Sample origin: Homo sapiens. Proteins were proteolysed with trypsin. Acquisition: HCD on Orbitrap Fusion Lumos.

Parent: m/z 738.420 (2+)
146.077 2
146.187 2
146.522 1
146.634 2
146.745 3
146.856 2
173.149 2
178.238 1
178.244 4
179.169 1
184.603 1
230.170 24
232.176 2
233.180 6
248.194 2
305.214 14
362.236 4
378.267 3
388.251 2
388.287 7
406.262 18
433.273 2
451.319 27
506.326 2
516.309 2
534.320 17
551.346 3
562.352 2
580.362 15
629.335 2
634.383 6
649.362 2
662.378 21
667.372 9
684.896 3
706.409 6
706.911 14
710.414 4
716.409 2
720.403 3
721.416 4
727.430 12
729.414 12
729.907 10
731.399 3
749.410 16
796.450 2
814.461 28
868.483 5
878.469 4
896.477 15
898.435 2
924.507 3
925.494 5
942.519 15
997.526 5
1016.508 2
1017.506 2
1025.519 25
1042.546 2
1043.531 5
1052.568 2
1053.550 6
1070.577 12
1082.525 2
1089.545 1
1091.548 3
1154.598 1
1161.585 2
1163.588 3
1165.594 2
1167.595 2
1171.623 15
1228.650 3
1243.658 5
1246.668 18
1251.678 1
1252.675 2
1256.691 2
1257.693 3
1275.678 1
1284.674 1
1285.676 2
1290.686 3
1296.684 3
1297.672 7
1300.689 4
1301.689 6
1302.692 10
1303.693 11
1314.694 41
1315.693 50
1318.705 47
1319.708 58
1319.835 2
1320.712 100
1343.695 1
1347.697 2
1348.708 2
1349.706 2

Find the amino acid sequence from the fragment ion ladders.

The precursor ion (m/z 738.420, charge 2+) has a neutral mass of 1474.825 Da.

The y series goes from the C-terminus, and its starting value is water plus a proton (19.018):
y1 451.319: +432.301 = K(+304.21)
y2 580.362: +129.043 = E
y3 727.430: +147.068 = F
y4 814.461: +87.031 = S
y5 942.519: +128.058 = Q
y6 1070.577: +128.058 = Q
From the last y ion to the whole peptide (MH+): 405.26 = T with the terminal +304.21

b series read N-terminus first; origin at a proton (1.007):
b1 406.262: +405.255 = T with the terminal +304.21
b2 534.320: +128.058 = Q
b3 662.378: +128.058 = Q
b4 749.410: +87.032 = S
b5 896.477: +147.067 = F
b6 1025.519: +129.042 = E
Remaining mass between the last b ion and MH+ - H2O: 432.30 = K(+304.21)

This spectrum was matched to [TMTpro]-TQQSFEK[TMTpro], which has a computed mass of 1474.828 Da.

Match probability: 99%
Annotation:
  305.214 intact tag
  378.267 a1
  406.262 b1
  451.319 y1
  506.326 a2
  516.309 b2-H2O
  534.320 b2
  562.352 y2-H2O
  580.362 y2
  634.383 a3
  662.378 b3
  721.416 a4
  727.430 y3
  729.414 parent-H2O²⁺
  729.907 parent-NH3²⁺
  731.399 b4-H2O
  749.410 b4
  796.450 y4-H2O
  814.461 y4
  868.483 a5
  878.469 b5-H2O
  896.477 b5
  924.507 y5-H2O
  925.494 y5-NH3
  942.519 y5
  997.526 a6
  1025.519 b6
  1052.568 y6-H2O
  1053.550 y6-NH3
  1070.577 y6